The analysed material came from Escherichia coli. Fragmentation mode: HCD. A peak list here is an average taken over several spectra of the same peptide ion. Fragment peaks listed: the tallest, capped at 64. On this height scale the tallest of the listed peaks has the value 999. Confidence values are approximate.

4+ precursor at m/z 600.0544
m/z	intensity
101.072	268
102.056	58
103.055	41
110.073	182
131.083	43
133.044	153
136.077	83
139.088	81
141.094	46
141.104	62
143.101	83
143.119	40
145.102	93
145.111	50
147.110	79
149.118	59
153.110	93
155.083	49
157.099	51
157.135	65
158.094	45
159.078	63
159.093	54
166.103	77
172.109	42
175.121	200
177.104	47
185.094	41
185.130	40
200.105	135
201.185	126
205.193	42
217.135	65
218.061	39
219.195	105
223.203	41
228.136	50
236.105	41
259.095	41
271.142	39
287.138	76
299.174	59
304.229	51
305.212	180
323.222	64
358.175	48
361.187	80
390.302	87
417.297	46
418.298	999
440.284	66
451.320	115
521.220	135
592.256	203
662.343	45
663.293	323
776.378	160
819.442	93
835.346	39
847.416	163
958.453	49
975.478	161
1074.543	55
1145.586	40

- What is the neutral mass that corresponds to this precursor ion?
  The expression (m/z − 1.00728) × 4 evaluates to 2396.188 Da.

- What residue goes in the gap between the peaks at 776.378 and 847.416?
  That is a gap of 71.038, so it matches alanine (A) (residue mass 71.037).

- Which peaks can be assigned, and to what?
  imm(Q) 101.072, imm(E) 102.056, internal SA-CO 131.083, imm(C(cam)) 133.044, internal PS-CO 157.099, internal AL-CO 157.135, y_1-NH3+ 158.094, internal SA 159.078, internal AQ-CO 172.109, y_1+ 175.121, internal PS 185.094, internal AL 185.130, internal AQ 200.105, internal C(+57.02)G 218.061, internal VQ 228.136, internal AQA 271.142, y_2-NH3+ 287.138, internal QAV 299.174, whole tag 305.212, internal SAQA 358.175, y_3+ 361.187, a_1+ 390.302, b_1+ 418.298, y_4+ 521.220, y_5+ 592.256, y_6+ 663.293, y_7+ 776.378, b_5+ 819.442, y_8+ 847.416, y_9-NH3+ 958.453, y_9+ 975.478, y_10+ 1074.543, y_11+ 1145.586

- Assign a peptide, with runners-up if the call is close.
  (+304.21)-LPSC(+57.02)GFSAQAVQALAAC(+57.02)GER 99%

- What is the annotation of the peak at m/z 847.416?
  The peak at m/z 847.416 is y_8+: the last 8 residues (ALAACGER), charge 1+.

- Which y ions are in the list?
  y1, y3, y4, y5, y6, y7, y8, y9, y10 and y11.

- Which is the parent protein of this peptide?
  Glutaredoxin 4 (grxD, P0AC69), residues 27 to 46.